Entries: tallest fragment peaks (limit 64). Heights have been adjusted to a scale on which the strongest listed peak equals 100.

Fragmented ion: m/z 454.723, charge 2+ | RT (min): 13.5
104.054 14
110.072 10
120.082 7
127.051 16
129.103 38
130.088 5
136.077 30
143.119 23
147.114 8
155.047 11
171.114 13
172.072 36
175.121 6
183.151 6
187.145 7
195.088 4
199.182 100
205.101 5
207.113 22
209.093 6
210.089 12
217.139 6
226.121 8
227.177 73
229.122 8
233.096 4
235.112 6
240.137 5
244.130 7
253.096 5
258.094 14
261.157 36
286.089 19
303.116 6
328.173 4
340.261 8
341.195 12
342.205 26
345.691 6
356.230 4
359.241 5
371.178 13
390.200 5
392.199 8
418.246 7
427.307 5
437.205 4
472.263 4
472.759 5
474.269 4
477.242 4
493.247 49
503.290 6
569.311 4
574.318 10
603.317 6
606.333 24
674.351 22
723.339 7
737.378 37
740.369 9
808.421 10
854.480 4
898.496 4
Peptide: GNMITMNK
Reliability: 99%
Modified residues: none | Calculated mass: 907.4256 Da | Intensity explained: 33% | Bonds covered: 6 of 7 | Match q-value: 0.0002 | Protein match: Phosphohydrolase (C3Y92_11695, A0A4P6HMA4) | Precursor neutral mass: 907.431 Da
Assigned peaks:
104.054: Imm-M
129.103: y_1-H2O
130.088: y_1-NH3
147.114: y_1
155.047: b_2-NH3
172.072: b_2
244.130: y_2-NH3
261.157: y_2
286.089: b_3-NH3
303.116: b_3
392.199: y_3
493.247: y_4
606.333: y_5
737.378: y_6
Probable co-eluting peptide: AYAEDLAR/2 at m/z 454.73, with y_1 175.121, b_2 235.112, y_3 359.241, y_4 474.269, y_5 603.317, y_6 674.351

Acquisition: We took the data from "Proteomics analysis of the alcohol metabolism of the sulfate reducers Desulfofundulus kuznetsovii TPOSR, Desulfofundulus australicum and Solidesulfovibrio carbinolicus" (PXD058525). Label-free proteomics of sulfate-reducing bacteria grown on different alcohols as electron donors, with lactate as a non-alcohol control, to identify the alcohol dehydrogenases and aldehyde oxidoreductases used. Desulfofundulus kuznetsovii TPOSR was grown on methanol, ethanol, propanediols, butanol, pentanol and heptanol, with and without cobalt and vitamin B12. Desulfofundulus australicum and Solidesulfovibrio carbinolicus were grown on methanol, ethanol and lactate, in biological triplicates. Conditions of this sample: material: cells; genotype: wild type; treatment: electron donor: ethanol; dose: 20 mM; medium: sulfate basal medium with cobalt and vitamin B12; time: mid-exponential phase. Enzyme used for proteolysis: trypsin. Fragmentation by HCD; spectra measured on Orbitrap Exploris 480.